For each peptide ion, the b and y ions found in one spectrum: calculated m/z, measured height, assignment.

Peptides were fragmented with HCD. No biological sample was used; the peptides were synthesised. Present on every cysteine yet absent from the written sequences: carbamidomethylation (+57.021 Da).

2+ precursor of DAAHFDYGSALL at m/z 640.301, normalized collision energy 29
132.102 (21) [y1+]
187.071 (2) [b2+]
245.186 (47) [y2+]
258.108 (1) [b3+]
316.223 (2) [y3+]
395.167 (12) [b4+]
410.667 (2) [b7++]
439.177 (5) [b8++]
482.693 (14) [b9++]
518.212 (7) [b10++]
542.236 (12) [b5+]
574.754 (1) [b11++]
657.263 (17) [b6+]
820.326 (17) [b7+]
877.348 (17) [b8+]
964.380 (36) [b9+]
1035.417 (100) [b10+]
1148.501 (18) [b11+]

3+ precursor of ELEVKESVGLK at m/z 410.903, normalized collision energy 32
147.113 (100) [y1+]
159.113 (11) [y3++]
243.134 (9) [b2+]
260.197 (20) [y2+]
317.218 (79) [y3+]
380.732 (30) [y7++]
416.287 (13) [y4+]
430.266 (12) [y8++]
494.787 (6) [y9++]
503.319 (43) [y5+]
551.329 (6) [y10++]
632.361 (71) [y6+]
760.456 (40) [y7+]

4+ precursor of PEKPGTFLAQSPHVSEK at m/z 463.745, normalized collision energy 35
147.113 (80) [y1+]
227.103 (48) [b2+]
255.140 (12) [b5++]
276.155 (9) [y2+]
300.161 (13) [y5++]
348.687 (39) [y6++]
355.198 (30) [b3+]
363.187 (53) [y3+]
379.198 (24) [b7++]
392.203 (25) [y7++]
435.740 (22) [b8++]
452.250 (7) [b4+]
456.233 (18) [y8++]
462.256 (60) [y4+]
491.751 (46) [y9++]
509.272 (18) [b5+]
526.275 (15) [b15+++]
548.293 (32) [y10++]
569.290 (15) [b16+++]
599.315 (47) [y5+]
610.320 (16) [b6+]
621.828 (8) [y11++]
672.351 (9) [y12++]
696.367 (100) [y6+]
749.388 (18) [y14++]
757.388 (21) [b7+]
783.400 (76) [y7+]
911.458 (18) [y8+]
982.495 (30) [y9+]
1095.579 (6) [y10+]

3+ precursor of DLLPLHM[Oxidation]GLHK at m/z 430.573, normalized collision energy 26
147.113 (5) [y1+]
229.118 (34) [b2+]
284.172 (3) [y2+]
342.202 (3) [b3+]
369.689 (9) [y6++]
426.231 (8) [y7++]
454.277 (2) [y4+]
474.758 (100) [y8++]
531.300 (69) [y9++]
587.842 (2) [y10++]
601.313 (4) [y5+]
738.372 (11) [y6+]
851.456 (5) [y7+]
948.508 (1) [y8+]

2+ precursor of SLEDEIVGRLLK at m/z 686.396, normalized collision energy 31
147.113 (44) [y1+]
201.123 (78) [b2+]
260.197 (15) [y2+]
330.166 (21) [b3+]
373.281 (10) [y3+]
445.193 (25) [b4+]
464.303 (15) [y8++]
500.259 (29) [b9++]
521.816 (18) [y9++]
529.382 (4) [y4+]
556.801 (4) [b10++]
574.235 (33) [b5+]
586.338 (40) [y10++]
586.404 (60) [y5+]
642.880 (18) [y11++]
685.472 (100) [y6+]
687.320 (16) [b6+]
786.388 (3) [b7+]
798.556 (59) [y7+]
927.599 (41) [y8+]
999.511 (18) [b9+]
1042.625 (65) [y9+]
1112.595 (26) [b10+]
1171.668 (56) [y10+]
1225.679 (42) [b11+]